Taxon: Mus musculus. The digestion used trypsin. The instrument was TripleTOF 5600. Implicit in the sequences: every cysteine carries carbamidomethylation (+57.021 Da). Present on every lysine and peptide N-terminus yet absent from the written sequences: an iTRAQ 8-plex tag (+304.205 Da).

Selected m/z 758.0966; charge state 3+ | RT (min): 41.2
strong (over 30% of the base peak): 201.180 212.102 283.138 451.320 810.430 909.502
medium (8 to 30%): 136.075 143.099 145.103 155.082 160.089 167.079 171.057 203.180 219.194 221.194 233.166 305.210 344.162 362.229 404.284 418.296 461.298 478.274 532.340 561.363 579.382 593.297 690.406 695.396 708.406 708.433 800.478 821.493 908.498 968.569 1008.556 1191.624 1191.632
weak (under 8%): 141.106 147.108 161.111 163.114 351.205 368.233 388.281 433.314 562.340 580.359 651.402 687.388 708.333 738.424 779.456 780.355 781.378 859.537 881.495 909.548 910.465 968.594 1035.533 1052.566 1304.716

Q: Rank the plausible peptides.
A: {"GVAYDVPNAIFLEQK": "high, 99%"}

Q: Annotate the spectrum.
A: 136.075 Imm-Y; 212.102 PN internal; 283.138 PNA internal; 305.210 intact tag; 362.229 b1; 433.314 a2; 451.320 y1; 461.298 b2; 532.340 b3; 561.363 y2-H2O; 562.340 y2-NH3; 579.382 y2; 690.406 y3-H2O; 695.396 b4; 708.406 y3; 810.430 b5; 821.493 y4; 909.502 b6; 968.569 y5; 1191.632 b9; 1304.716 b10